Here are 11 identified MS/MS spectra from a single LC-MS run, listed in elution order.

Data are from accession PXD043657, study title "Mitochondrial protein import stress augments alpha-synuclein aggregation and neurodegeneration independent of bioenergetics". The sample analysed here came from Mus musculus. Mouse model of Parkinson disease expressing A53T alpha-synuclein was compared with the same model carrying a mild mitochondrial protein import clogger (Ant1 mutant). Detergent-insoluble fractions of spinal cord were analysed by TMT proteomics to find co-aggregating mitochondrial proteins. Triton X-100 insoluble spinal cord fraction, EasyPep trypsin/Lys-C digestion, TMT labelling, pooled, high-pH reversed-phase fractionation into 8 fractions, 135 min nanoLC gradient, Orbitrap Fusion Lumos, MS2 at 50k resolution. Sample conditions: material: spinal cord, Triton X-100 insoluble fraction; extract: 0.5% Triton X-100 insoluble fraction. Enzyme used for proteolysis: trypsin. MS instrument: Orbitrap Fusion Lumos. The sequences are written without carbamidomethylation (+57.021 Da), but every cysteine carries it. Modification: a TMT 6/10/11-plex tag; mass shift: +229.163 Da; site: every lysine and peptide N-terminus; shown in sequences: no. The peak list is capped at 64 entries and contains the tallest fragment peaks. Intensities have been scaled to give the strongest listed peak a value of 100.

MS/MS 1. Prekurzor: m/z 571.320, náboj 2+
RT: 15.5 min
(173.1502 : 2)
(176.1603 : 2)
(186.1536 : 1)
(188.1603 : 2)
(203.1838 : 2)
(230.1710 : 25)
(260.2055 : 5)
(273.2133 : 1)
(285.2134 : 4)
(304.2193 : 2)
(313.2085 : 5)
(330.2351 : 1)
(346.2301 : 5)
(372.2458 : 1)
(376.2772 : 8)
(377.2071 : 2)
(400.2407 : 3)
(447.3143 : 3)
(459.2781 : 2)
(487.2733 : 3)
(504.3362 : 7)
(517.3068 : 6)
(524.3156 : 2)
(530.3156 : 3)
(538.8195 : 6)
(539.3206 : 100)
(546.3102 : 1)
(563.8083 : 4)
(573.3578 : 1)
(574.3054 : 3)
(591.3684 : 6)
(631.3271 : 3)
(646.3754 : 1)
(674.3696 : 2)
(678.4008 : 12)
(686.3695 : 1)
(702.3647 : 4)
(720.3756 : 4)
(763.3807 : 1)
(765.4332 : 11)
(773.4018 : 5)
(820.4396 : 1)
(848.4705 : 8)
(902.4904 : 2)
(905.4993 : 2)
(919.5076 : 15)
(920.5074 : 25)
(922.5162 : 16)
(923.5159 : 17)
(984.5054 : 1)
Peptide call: M[+15.9949]SSSGAK
Reliability: 90%
Neutral mass: 1140.625 Da
Peak labels: y1 376.2772, y2 447.3143, y3 504.3362, y4 591.3684, y5 678.4008, y6 765.4332, b1 377.2071, y4-H2O 573.3578, b2-CH4SO 400.2407, b3-CH4SO 487.2733, b4-CH4SO 574.3054, b5-CH4SO 631.3271, b6-CH4SO 702.3647, parent-CH4SO^2+ 539.3206, intact tag 230.1710

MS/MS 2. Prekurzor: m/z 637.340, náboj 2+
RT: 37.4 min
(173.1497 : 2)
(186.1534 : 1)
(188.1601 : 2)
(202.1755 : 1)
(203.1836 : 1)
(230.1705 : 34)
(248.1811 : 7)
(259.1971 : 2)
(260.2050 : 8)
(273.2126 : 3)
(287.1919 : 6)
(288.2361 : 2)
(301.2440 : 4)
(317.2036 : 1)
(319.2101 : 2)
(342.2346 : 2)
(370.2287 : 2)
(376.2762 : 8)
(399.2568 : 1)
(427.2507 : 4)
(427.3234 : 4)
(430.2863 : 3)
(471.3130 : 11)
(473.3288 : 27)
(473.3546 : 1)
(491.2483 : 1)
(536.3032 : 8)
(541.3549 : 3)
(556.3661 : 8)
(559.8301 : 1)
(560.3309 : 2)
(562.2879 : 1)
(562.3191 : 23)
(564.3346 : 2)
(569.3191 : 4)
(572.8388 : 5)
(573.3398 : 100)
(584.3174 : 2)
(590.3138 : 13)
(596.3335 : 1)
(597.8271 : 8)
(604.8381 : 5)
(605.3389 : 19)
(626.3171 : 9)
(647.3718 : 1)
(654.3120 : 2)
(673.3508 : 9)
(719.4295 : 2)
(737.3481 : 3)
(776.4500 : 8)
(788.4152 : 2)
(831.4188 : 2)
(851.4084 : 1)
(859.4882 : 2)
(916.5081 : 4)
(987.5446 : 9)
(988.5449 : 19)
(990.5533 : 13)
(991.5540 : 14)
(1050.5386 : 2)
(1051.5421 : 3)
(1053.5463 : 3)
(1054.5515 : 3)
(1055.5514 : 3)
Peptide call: GM[+15.9949]GYM[+15.9949]PK
Reliability: 90%
Neutral mass: 1272.665 Da
Peak labels: y1 376.2762, y2 473.3288, b1 287.1919, b3 491.2483, b4 654.3120, y3-CH4SO 556.3661, y4-CH4SO 719.4295, y5-CH4SO 776.4500, b2-CH4SO 370.2287, b3-CH4SO 427.2507, b4-CH4SO 590.3138, b5-CH4SO 737.3481, a1 259.1971, a4 626.3171, parent-CH4SO^2+ 605.3389, intact tag 230.1705

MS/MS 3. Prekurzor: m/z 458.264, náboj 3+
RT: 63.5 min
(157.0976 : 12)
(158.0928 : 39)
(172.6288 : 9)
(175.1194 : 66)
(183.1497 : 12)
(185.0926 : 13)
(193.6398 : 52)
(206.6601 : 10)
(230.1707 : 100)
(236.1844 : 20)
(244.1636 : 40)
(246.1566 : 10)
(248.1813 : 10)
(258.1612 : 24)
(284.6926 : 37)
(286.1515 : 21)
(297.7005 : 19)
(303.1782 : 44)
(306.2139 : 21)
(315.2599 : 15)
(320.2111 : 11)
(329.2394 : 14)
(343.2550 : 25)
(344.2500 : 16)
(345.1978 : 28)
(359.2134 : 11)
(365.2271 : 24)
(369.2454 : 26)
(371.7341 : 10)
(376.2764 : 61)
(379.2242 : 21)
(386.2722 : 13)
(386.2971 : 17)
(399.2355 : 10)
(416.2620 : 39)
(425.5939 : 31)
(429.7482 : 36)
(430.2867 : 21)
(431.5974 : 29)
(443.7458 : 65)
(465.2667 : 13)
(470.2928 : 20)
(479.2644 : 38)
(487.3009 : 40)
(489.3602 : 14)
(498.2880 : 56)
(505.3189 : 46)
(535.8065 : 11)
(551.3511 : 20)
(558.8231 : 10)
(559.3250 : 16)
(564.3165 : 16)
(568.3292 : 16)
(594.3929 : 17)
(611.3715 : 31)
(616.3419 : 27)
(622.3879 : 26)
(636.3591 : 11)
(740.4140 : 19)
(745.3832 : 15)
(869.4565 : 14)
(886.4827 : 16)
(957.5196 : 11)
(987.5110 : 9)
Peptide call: RELEEALGAR
Reliability: 99%
Neutral mass: 1371.770 Da
Peak labels: y1 175.1194, y2 246.1566, y3 303.1782, y4 416.2620, y5 487.3009, y6 616.3419, y7 745.3832, y9 987.5110, b1 386.2722, b1^2+ 193.6398, b2^2+ 258.1612, b4^2+ 379.2242, b5 886.4827, b5^2+ 443.7458, b6 957.5196, b6^2+ 479.2644, b7^2+ 535.8065, b8^2+ 564.3165, y1-NH3 158.0928, y3-NH3 286.1515, y4-NH3 399.2355, b2-NH3 498.2880, b3-NH3 611.3715, b4-NH3 740.4140, b5-NH3 869.4565, intact tag 230.1707

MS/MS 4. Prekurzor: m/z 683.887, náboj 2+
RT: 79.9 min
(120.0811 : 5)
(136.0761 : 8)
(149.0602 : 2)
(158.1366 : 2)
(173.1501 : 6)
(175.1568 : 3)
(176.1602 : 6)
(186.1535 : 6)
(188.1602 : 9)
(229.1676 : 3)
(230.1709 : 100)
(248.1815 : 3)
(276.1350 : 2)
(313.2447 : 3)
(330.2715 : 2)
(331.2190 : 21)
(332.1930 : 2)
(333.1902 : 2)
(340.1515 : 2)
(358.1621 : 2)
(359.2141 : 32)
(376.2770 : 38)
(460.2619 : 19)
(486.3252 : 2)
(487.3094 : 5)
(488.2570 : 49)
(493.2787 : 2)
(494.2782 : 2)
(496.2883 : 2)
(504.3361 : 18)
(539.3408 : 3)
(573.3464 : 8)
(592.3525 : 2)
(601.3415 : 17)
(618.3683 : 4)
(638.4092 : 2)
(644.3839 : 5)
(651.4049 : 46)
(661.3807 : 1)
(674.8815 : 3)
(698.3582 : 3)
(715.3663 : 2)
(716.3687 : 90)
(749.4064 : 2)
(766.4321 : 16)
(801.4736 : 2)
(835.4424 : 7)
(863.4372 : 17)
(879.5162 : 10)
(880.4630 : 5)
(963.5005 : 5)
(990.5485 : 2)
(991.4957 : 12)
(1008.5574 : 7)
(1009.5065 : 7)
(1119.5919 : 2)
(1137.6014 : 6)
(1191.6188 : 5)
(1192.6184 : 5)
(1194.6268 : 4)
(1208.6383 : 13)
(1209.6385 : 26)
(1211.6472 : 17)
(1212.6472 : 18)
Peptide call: EELDFQK
Reliability: 99%
Neutral mass: 1365.759 Da
Peak labels: y1 376.2770, y2 504.3361, y3 651.4049, y4 766.4321, y5 879.5162, y6 1008.5574, b1 359.2141, b2 488.2570, b3 601.3415, b4 716.3687, b5 863.4372, b6 991.4957, y2-H2O 486.3252, y2-NH3 487.3094, y4-NH3 749.4064, y6-H2O 990.5485, b4-H2O 698.3582, a1 331.2190, a2 460.2619, a3 573.3464, a5 835.4424, a6 963.5005, parent-H2O^2+ 674.8815, internal FQ 276.1350, internal ELD-H2O 340.1515, internal ELD 358.1621, imm(F) 120.0811, intact tag 230.1709

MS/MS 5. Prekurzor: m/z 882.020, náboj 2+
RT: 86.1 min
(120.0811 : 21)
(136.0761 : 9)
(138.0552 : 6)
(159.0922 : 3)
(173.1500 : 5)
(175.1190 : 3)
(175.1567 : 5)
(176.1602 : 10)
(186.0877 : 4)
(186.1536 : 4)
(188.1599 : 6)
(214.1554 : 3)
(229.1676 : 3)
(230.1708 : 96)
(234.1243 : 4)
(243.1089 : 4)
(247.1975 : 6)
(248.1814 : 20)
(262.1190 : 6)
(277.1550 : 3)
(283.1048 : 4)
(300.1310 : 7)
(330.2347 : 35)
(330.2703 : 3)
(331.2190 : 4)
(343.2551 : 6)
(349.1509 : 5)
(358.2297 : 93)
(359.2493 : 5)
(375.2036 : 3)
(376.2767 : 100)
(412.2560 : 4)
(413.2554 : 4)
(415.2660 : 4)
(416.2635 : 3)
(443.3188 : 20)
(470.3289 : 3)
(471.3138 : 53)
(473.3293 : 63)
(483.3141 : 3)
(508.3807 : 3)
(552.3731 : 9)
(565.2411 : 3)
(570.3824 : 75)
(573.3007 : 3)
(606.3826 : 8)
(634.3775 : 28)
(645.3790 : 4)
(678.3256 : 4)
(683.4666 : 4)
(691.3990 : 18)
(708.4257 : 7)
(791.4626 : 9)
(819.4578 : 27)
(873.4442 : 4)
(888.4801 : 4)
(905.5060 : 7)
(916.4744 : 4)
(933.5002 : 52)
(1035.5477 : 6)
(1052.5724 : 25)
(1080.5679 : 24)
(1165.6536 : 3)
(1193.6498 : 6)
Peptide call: QIYGQNFIPPK
Reliability: 99%
Neutral mass: 1762.025 Da
Peak labels: y1 376.2767, y2 473.3293, y3 570.3824, y4 683.4666, b1 358.2297, b2 471.3138, b3 634.3775, b4 691.3990, b5 819.4578, b6 933.5002, b7 1080.5679, b8 1193.6498, y1-NH3 359.2493, y3-H2O 552.3731, b6-NH3 916.4744, a1 330.2347, a2 443.3188, a3 606.3826, a5 791.4626, a6 905.5060, a7 1052.5724, a8 1165.6536, internal GQ 186.0877, internal NF-CO 234.1243, internal QN 243.1089, internal NF 262.1190, internal IY 277.1550, internal GQN 300.1310, internal YGQ 349.1509, internal NFI 375.2036, imm(F) 120.0811, imm(Y) 136.0761, intact tag 230.1708

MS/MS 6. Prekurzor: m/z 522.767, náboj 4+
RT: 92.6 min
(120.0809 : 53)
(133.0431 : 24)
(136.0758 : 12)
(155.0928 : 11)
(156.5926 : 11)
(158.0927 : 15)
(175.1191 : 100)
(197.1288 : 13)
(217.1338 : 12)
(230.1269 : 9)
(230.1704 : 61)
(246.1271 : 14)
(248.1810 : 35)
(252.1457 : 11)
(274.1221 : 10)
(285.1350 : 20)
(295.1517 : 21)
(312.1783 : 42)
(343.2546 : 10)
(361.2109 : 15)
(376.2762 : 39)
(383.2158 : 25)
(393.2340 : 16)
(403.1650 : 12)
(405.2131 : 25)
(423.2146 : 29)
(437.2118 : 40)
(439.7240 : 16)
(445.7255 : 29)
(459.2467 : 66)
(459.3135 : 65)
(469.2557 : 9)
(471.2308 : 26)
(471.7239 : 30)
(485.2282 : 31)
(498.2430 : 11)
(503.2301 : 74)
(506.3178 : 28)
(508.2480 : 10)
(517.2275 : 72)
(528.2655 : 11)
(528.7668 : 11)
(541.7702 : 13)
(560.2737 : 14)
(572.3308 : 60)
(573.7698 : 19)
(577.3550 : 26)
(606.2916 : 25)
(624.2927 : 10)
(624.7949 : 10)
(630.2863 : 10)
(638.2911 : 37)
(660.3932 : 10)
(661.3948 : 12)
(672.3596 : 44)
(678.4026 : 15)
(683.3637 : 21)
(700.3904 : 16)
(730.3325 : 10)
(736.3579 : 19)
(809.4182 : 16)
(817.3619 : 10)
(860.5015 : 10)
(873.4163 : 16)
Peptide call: MM[+15.9949]LDHCLELQLFHR
Reliability: 95%
Neutral mass: 2087.039 Da
Peak labels: y1 175.1191, y2 312.1783, y2^2+ 156.5926, y3 459.2467, y3^2+ 230.1269, y4 572.3308, y5 700.3904, b1 361.2109, b2 508.2480, b4 736.3579, b5 873.4163, b5^2+ 437.2118, b6^2+ 517.2275, b7^2+ 573.7698, b8^2+ 638.2911, y1-NH3 158.0927, y2-NH3 295.1517, y5-NH3 683.3637, b4-CH4SO 672.3596, b5-CH4SO 809.4182, internal CL-CO 246.1271, internal CL 274.1221, internal FH 285.1350, internal CLE 403.1650, imm(F) 120.0809, imm(C(cam)) 133.0431, intact tag 230.1704

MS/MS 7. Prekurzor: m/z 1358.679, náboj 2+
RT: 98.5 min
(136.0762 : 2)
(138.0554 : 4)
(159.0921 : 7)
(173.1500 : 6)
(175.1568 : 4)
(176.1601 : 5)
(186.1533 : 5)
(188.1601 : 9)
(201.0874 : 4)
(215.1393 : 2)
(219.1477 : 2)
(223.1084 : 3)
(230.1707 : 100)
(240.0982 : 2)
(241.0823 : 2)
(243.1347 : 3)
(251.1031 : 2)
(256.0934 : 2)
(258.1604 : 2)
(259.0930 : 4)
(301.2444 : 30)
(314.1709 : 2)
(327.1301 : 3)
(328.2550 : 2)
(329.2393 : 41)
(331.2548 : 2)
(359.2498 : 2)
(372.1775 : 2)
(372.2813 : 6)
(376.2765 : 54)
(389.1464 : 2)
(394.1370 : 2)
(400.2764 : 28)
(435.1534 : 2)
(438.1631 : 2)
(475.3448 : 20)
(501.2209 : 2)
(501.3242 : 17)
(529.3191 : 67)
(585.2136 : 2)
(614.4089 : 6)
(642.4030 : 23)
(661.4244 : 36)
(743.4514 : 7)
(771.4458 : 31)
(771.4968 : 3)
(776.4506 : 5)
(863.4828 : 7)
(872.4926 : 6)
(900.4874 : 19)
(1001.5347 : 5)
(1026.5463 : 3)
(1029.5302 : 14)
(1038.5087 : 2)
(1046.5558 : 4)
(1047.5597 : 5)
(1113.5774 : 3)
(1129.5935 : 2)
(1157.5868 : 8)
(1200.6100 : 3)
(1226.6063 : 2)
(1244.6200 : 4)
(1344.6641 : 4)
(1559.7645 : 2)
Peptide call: VAELEEEQSQGSSSYSDWVK
Reliability: 99%
Neutral mass: 2715.343 Da
Peak labels: y1 376.2765, y2 475.3448, y3 661.4244, y4 776.4506, y5 863.4828, y6 1026.5463, y7 1113.5774, y8 1200.6100, y10 1344.6641, y12 1559.7645, b1 329.2393, b2 400.2764, b3 529.3191, b4 642.4030, b5 771.4458, b6 900.4874, b7 1029.5302, b8 1157.5868, b9 1244.6200, y1-NH3 359.2498, b9-H2O 1226.6063, a1 301.2444, a2 372.2813, a3 501.3242, a4 614.4089, a5 743.4514, a6 872.4926, a7 1001.5347, a8 1129.5935, internal AE 201.0874, internal EL-CO 215.1393, internal SY-CO 223.1084, internal EE-H2O 241.0823, internal EL 243.1347, internal SY 251.1031, internal EE 259.0930, internal AEL 314.1709, internal ELE 372.1775, internal SDW 389.1464, internal ELEE 501.2209, imm(Y) 136.0762, imm(W) 159.0921, intact tag 230.1707

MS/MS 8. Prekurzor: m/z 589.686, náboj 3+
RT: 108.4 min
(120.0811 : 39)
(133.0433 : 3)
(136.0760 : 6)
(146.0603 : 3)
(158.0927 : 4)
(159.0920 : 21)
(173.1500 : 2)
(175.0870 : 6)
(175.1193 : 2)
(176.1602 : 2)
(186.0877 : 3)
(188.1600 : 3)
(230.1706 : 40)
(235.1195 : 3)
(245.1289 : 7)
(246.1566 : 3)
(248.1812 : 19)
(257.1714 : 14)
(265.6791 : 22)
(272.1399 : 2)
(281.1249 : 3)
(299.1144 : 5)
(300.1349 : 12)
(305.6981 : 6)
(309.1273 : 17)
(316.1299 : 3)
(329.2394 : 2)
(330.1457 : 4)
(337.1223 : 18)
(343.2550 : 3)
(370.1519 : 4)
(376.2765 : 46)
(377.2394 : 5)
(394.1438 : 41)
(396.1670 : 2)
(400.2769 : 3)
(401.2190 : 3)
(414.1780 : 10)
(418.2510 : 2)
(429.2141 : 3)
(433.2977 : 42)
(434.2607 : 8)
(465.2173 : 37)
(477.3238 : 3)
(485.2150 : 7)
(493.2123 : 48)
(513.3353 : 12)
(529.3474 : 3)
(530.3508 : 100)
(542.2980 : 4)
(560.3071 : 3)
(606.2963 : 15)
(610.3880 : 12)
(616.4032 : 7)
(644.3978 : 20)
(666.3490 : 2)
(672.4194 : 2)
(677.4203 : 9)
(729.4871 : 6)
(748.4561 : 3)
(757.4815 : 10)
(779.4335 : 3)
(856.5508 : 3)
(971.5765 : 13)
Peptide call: FGPLIVDWPHK
Reliability: 99%
Neutral mass: 1766.036 Da
Peak labels: y1 376.2765, y2 513.3353, y2^2+ 257.1714, y3 610.3880, y3^2+ 305.6981, b1 377.2394, b2 434.2607, b4 644.3978, b5 757.4815, b6 856.5508, b7 971.5765, a4 616.4032, a5 729.4871, imm(F) 120.0811, imm(W) 159.0920, intact tag 230.1706

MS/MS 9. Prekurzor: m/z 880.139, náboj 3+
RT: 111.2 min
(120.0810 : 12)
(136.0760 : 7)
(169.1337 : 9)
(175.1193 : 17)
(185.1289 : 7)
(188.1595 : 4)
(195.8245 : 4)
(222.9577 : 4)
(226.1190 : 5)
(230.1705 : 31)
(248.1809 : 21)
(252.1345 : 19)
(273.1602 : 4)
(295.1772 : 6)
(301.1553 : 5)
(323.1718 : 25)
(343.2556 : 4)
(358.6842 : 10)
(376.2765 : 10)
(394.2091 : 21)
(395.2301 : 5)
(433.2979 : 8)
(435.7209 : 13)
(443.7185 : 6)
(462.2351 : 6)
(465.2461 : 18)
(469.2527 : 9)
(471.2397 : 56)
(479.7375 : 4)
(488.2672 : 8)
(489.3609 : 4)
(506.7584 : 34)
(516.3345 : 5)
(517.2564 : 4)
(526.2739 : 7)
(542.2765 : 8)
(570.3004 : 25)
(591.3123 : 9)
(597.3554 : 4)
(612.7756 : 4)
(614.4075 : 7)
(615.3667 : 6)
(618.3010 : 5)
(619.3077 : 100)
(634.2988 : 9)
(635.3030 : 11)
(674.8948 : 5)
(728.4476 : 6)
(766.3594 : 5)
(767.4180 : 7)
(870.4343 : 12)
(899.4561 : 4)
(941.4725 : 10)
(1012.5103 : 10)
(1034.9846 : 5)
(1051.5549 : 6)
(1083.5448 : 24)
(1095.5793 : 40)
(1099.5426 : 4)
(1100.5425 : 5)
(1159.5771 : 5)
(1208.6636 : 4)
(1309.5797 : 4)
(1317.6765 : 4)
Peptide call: NSGMPPGAAAIAVLPVTLDTPM[+15.9949]NR
Reliability: 90%
Neutral mass: 2637.395 Da
Peak labels: y1 175.1193, y5 634.2988, y10 1159.5771, b3 488.2672, b4 619.3077, b7 870.4343, b8 941.4725, b9 1012.5103, b10 1083.5448, y4-CH4SO 469.2527, y5-CH4SO 570.3004, y8-CH4SO 899.4561, y11-CH4SO 1208.6636, y22-H2O^2+ 1095.5793, b3-NH3 471.2397, a4 591.3123, internal PGA 226.1190, internal PPG 252.1345, internal PPGA 323.1718, internal PPGAA 394.2091, internal PPGAAA 465.2461, intact tag 230.1705

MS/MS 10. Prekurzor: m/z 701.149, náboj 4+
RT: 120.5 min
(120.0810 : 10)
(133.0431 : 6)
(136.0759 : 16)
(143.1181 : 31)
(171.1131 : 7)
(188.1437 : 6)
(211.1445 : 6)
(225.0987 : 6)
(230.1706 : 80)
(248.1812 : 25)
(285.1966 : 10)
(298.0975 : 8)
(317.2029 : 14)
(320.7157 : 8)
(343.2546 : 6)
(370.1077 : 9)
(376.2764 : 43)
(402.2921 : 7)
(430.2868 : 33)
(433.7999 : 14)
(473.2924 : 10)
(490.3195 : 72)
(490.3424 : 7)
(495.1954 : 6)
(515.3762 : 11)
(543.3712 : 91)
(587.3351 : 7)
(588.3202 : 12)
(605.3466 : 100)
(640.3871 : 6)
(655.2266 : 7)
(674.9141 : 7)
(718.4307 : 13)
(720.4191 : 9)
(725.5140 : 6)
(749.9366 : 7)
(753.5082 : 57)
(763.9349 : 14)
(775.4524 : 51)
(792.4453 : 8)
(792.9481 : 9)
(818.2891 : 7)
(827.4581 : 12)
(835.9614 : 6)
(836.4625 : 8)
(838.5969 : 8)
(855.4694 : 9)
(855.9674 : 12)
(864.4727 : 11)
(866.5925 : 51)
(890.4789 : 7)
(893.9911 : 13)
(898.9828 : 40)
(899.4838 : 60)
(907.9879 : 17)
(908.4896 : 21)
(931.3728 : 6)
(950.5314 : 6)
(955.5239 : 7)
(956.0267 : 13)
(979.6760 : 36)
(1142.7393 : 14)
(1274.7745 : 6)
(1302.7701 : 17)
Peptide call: SLLPLILYCHSGSGSLVGIDNK
Reliability: 99%
Neutral mass: 2800.567 Da
Peak labels: y1 376.2764, y2 490.3195, y3 605.3466, y4 718.4307, y5 775.4524, b1 317.2029, b2 430.2868, b3 543.3712, b5 753.5082, b6 866.5925, b7 979.6760, b8 1142.7393, b9 1302.7701, b10^2+ 720.4191, b11^2+ 763.9349, b12^2+ 792.4453, b13^2+ 835.9614, b14^2+ 864.4727, b15^2+ 907.9879, y2-NH3 473.2924, y3-H2O 587.3351, y3-NH3 588.3202, b14-H2O^2+ 855.4694, b15-H2O^2+ 898.9828, b16-H2O^2+ 955.5239, a2 402.2921, a3 515.3762, a5 725.5140, a6 838.5969, a9 1274.7745, internal GI-CO 143.1181, internal GI 171.1131, internal LP 211.1445, internal HS 225.0987, internal CH 298.0975, imm(C(cam)) 133.0431, imm(Y) 136.0759, intact tag 230.1706, b12^2+ isotope 792.9481, b13^2+ isotope 836.4625, b14-H2O^2+ isotope 855.9674, b15-H2O^2+ isotope 899.4838, b15^2+ isotope 908.4896, b16-H2O^2+ isotope 956.0267

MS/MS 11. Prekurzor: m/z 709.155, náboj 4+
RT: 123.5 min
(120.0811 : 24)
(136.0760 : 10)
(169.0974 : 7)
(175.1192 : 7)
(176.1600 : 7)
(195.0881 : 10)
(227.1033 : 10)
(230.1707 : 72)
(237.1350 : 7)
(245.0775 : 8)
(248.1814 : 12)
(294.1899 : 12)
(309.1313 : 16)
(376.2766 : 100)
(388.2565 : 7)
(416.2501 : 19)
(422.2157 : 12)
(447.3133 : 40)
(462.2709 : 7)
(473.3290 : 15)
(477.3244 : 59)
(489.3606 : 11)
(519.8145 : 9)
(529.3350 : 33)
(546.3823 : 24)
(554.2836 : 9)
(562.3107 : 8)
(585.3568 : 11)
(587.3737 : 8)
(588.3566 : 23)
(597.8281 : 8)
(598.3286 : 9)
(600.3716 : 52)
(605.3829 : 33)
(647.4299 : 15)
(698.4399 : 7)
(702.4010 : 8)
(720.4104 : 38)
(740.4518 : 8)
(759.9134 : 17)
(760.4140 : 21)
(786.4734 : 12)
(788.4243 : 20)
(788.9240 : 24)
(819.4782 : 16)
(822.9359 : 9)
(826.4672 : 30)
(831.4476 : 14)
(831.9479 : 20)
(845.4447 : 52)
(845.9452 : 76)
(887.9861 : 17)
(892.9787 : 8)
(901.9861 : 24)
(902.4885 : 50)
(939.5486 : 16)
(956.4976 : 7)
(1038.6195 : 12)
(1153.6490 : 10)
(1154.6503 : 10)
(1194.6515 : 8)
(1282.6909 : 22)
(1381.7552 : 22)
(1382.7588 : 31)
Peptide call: WIAPELVDEVHGNLLVVDQTK
Reliability: 99%
Neutral mass: 2832.591 Da
Peak labels: y1 376.2766, y2 477.3244, y3 605.3829, y4 720.4104, y5 819.4782, b1 416.2501, b2 529.3350, b3 600.3716, b5 826.4672, b6 939.5486, b7 1038.6195, b8 1153.6490, b9 1282.6909, b10 1381.7552, b11^2+ 759.9134, b12^2+ 788.4243, b13^2+ 845.4447, b14^2+ 901.9861, y3-H2O 587.3737, y3-NH3 588.3566, y3-H2O^2+ 294.1899, y4-H2O 702.4010, b14-H2O^2+ 892.9787, a1 388.2565, internal AP 169.0974, internal HG 195.0881, internal PE 227.1033, internal VH 237.1350, internal DE 245.0775, internal HGN 309.1313, internal HGNL 422.2157, internal PELVD 554.2836, intact tag 230.1707, b11^2+ isotope 760.4140, b12^2+ isotope 788.9240, b13^2+ isotope 845.9452, b14^2+ isotope 902.4885, b8 isotope 1154.6503, b10 isotope 1382.7588